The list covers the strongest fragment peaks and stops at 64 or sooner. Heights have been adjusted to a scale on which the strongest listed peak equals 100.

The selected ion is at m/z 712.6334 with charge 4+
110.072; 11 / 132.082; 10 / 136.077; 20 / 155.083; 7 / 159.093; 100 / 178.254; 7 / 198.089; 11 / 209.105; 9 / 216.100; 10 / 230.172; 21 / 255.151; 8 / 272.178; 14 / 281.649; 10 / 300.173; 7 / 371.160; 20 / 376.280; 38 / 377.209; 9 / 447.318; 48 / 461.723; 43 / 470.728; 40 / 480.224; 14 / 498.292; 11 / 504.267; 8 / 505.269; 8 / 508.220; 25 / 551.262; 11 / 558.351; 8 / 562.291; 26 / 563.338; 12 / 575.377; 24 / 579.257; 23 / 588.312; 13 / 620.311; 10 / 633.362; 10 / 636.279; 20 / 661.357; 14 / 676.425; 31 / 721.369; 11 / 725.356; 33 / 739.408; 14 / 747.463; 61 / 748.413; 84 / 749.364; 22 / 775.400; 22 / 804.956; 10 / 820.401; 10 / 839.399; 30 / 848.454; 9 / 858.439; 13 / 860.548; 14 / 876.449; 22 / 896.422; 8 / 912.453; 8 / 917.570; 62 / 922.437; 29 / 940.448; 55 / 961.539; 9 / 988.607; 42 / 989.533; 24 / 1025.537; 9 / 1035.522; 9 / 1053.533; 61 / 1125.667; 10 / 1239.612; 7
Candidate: [TMT6plex]-M[Oxidation]QGYNTLWLPGTDHAGIATQAK[TMT6plex] (confidence 0.99)
Mass error: +8.9 ppm; Share of listed intensity explained: 80%; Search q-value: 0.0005; Protein match: Valine--tRNA ligase (valS, B8FVG4); Taxon: Desulfitobacterium hafniense; Observed mass: 2846.504 Da; Stretches of unproven order: P10-D13
Assigned peaks: [(110.072, "imm H"), (136.077, "imm Y"), (155.083, "int(PG)"), (159.093, "imm W"), (198.089, "int(NT-H2O)"), (209.105, "int(HA)"), (216.100, "int(NT)"), (230.172, "cleaved tag"), (272.178, "int(LW-CO)"), (300.173, "int(LW)"), (371.160, "int(PGTD)"), (376.280, "y1"), (377.209, "b1"), (447.318, "y2"), (498.292, "b3-CH4SO"), (505.269, "b2"), (508.220, "int(PGTDH)"), (558.351, "y3-NH3"), (562.291, "b3"), (563.338, "y9++"), (575.377, "y3"), (579.257, "int(PGTDHA)"), (661.357, "b4-CH4SO"), (676.425, "y4"), (725.356, "b4"), (739.408, "y13-H2O++"), (747.463, "y5"), (748.413, "y13++"), (775.400, "b5-CH4SO"), (804.956, "y14++"), (839.399, "b5"), (860.548, "y6"), (876.449, "b6-CH4SO"), (912.453, "a6"), (917.570, "y7"), (922.437, "b6-H2O"), (940.448, "b6"), (988.607, "y8"), (989.533, "b7-CH4SO"), (1025.537, "a7"), (1035.522, "b7-H2O"), (1053.533, "b7"), (1125.667, "y9"), (1239.612, "b8")]

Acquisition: The material is from Desulfitobacterium hafniense DCB-2. Recorded for this sample: strain: DCB-2; material: cells; extract: OFF-Gel peptide fraction; fraction: 09. Digestion: trypsin. Fragmentation by HCD; spectra measured on Orbitrap Fusion Lumos.